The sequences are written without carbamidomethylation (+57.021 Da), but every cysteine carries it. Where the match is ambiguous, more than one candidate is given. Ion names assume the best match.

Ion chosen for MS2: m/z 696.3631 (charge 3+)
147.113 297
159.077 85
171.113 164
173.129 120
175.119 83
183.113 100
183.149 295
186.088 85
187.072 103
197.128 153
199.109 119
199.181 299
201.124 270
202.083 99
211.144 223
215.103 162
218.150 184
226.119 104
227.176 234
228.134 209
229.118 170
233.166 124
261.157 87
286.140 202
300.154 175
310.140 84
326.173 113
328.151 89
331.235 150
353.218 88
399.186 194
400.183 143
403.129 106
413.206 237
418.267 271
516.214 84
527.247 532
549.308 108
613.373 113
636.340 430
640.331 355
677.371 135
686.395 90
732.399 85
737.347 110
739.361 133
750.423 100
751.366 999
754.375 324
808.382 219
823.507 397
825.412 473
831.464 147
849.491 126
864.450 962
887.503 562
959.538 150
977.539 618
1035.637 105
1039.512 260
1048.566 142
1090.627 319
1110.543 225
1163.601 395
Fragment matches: 147.113 (y1), 159.077 (internal-DA-28), 171.113 (a2), 186.088 (internal-NA), 187.072 (internal-DA), 199.109 (b2), 199.181 (internal-LI-28), 201.124 (y2-17), 215.103 (internal-VD), 218.150 (y2), 227.176 (internal-LI), 228.134 (internal-LN), 229.118 (internal-ID), 286.140 (internal-AVD), 300.154 (a3), 310.140 (b3-18), 328.151 (b3), 331.235 (y3), 399.186 (b4), 400.183 (internal-NAVD), 418.267 (y4), 527.247 (b5), 549.308 (y5), 636.340 (y6), 640.331 (b6), 737.347 (b7-17), 751.366 (y7), 754.375 (b7), 808.382 (b8-17), 825.412 (b8), 864.450 (y8), 977.539 (y9), 1039.512 (b10), 1048.566 (y10), 1110.543 (b11), 1163.601 (y11)
Call: PTEAQLNAVDALIDSMSLAK
Probability: 99%
Modifications: none
Molecular formula: C89H151N23O32S
Calculated mass: 2086.0616 Da
Mass error: +2.8 ppm
Backbone bonds with an ion: 18 of 19
Protein: X-ray repair cross-complementing protein 5 (XRCC5, P13010)
Taxon: Homo sapiens
Observed mass: 2086.067 Da

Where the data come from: Sample species: Homo sapiens. Recorded for this sample: material: cell line; strain: OVCAR5. Fragmentation technique: HCD.